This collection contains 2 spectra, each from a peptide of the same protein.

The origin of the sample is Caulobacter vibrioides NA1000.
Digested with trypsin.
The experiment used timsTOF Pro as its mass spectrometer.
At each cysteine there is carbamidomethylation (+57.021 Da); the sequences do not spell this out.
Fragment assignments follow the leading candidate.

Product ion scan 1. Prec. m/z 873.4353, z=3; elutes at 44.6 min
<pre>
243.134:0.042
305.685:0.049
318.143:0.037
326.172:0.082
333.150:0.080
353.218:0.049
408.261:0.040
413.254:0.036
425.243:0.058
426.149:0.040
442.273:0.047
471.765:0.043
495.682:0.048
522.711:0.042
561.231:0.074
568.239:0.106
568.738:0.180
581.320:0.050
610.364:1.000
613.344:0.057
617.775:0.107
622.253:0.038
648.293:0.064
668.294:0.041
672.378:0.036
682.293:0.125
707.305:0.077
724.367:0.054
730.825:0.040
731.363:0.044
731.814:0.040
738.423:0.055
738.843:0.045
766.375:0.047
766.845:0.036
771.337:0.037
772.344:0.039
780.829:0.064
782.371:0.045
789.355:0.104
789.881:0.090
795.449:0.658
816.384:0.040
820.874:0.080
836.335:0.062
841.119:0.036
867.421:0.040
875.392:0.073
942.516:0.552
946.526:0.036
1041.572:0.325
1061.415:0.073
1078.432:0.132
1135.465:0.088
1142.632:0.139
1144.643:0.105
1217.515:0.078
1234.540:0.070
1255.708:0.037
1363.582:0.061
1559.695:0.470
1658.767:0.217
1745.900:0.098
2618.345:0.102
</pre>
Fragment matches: 442.273 y4; 610.364 y6 +PA; 305.685 y6 2+; 738.423 y7 +Q; 795.449 y8 +G; 942.516 y9 +F; 471.765 y9 2+; 1041.572 y10 +V; 1142.632 y11 +T; 1255.708 y12 +L; 707.305 b7; 836.335 b8 +E; 1078.432 b10 +NQ; 1135.465 b11 +G; 1234.540 b12 +V; 1363.582 b13 +E; 425.243 y4-NH3; 318.143 b3-H2O; 561.231 b6-H2O; 1061.415 b10-NH3; 1217.515 b12-NH3; 1559.695 b15-H2O; 1658.767 b16-H2O; 867.421 prec-H2O 3+; 243.134 EL internal
Peptide call: YTAGGEQENQGVELTVFGQPAPGLR
Confidence: confident, 99%

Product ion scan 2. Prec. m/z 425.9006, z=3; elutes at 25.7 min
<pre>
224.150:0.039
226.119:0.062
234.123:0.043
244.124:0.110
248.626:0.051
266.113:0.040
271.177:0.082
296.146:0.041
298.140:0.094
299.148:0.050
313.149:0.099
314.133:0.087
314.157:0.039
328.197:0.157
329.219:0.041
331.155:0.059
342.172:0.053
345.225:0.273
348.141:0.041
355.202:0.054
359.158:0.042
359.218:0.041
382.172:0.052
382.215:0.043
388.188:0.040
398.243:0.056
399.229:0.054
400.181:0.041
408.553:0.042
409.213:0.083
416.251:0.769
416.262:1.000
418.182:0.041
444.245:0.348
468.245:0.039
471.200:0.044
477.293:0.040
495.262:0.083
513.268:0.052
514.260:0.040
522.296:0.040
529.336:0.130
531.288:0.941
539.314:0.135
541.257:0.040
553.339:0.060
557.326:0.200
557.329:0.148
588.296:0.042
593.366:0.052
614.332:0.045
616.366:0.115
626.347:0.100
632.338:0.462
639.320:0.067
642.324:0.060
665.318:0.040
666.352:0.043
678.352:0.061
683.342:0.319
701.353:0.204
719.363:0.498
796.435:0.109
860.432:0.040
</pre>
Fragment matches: 345.225 y3 +GLR; 416.262 y4 +A; 531.288 y5 +D; 632.338 y6 +T; 719.363 y7 +S; 331.155 b3 +KDS; 444.245 b4 +I; 557.329 b5 +L; 860.432 b8 +STD; 271.177 y2-NH3; 328.197 y3-NH3; 399.229 y4-NH3; 514.260 y5-NH3; 614.332 y6-H2O; 701.353 y7-H2O; 226.119 b2-H2O; 313.149 b3-H2O; 314.133 b3-NH3; 539.314 b5-H2O; 626.347 b6-H2O; 416.251 a4; 529.336 a5
Peptide call: KDSILSTDAGLR
Confidence: confident, 99%

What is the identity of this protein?
TonB-dependent receptor (CCNA_03023, A0A0H3CAJ6).

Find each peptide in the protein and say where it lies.
KDSILSTDAGLR (348-359), YTAGGEQENQGVELTVFGQPAPGLR (564-588).

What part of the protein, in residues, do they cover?
Coverage: 37 of 721 residues, 5%.